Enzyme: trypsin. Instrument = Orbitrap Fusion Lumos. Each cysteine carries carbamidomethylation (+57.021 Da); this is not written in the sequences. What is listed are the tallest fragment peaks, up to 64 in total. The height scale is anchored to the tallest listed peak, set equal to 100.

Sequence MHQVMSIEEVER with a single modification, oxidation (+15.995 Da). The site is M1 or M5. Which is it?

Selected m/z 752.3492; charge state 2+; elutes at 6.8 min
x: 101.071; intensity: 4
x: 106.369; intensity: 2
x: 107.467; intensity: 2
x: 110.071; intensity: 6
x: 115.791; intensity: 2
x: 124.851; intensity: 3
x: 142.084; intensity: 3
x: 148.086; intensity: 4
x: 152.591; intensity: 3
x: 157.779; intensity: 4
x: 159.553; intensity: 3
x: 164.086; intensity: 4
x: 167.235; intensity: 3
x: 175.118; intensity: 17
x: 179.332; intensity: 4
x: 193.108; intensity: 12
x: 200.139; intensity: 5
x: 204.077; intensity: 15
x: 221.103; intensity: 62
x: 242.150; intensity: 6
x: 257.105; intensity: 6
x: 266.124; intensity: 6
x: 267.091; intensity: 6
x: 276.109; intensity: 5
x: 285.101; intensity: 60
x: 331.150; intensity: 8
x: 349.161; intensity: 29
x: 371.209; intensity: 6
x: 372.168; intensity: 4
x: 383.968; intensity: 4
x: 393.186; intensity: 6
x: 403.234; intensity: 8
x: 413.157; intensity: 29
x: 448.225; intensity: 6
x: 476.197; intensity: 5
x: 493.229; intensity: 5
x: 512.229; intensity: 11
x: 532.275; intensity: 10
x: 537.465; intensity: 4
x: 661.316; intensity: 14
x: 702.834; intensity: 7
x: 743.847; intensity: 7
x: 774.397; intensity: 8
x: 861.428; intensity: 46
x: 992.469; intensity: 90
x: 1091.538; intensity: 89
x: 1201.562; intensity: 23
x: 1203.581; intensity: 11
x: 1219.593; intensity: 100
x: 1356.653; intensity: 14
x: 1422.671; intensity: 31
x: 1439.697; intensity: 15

The modified site is M1, giving M(ox)HQVMSIEEVER. Looking at y8 at 992.469, y9 at 1091.538 and y10 at 1219.593, the match is with M1, not with M5.

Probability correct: 99%
Labelled peaks:
101.071: Q immonium
110.071: H immonium
175.118: y1
221.103: b2-64
257.105: a2
266.124: int(HQ)
267.091: b2-18
285.101: b2
349.161: b3-64
403.234: y3
413.157: b3
512.229: b4
532.275: y4
661.316: y5
774.397: y6
861.428: y7
992.469: y8
1091.538: y9
1219.593: y10
1356.653: y11